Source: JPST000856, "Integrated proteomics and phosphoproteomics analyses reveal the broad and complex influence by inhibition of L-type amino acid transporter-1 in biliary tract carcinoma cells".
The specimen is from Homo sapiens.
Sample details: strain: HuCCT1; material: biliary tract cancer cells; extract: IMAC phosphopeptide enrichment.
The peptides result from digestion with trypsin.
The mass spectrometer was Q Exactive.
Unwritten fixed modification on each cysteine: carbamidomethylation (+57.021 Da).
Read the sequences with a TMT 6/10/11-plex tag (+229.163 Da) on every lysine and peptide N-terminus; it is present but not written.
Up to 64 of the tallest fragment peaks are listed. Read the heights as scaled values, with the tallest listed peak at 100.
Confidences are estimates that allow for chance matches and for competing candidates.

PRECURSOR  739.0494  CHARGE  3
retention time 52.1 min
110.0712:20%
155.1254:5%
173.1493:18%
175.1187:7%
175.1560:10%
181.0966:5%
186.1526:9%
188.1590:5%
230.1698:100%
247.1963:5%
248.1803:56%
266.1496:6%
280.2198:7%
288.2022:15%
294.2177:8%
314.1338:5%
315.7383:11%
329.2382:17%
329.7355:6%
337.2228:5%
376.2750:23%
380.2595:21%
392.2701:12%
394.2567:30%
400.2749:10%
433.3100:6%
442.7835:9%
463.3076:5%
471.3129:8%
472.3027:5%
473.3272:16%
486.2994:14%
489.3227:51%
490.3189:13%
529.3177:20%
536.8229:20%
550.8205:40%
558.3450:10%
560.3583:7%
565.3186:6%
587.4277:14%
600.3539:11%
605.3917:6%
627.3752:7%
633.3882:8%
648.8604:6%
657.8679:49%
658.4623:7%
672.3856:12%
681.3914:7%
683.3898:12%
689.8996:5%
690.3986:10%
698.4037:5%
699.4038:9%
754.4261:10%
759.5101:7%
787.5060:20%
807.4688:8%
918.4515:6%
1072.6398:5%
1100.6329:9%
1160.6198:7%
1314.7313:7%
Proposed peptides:
* KAEPSEVDMNS[+79.9663]P[+15.9949]K, 0.85
* KAEPSEVDM[+15.9949]NS[+79.9663]PK, 0.15
Localization is not certain.
PTMs: phosphorylation on S11 and oxidation on P12
Monoisotopic mass: 2214.1212 Da
Precursor mass error: +2.3 ppm
Matched intensity: 51%
Bond coverage: 10 of 12
Protein: Nucleolar RNA helicase 2 (DDX21, Q9NR30)
Position in protein: 61-73
Observed mass: 2214.126 Da
Fragment assignments for the first candidate: 230.17 tag ion, 489.32 y2+, 657.87 b8++, 550.82 b6++, 394.26 b3++, 376.28 y1+, 787.51 b3+, 587.43 b1+, 486.30 b5++, 672.39 y4-H3PO4+, 600.35 b7++, 558.35 y3-H3PO4+, 1100.63 b6+, 442.78 b4++, 294.22 b1++, 471.31 y2-H2O+, 658.46 b2+, 1314.73 b8+, 759.51 a3+, 918.45 y6-H3PO4+, 648.86 b8-H2O++, 329.74 b2++, 1072.64 a6+, 314.13 int EPS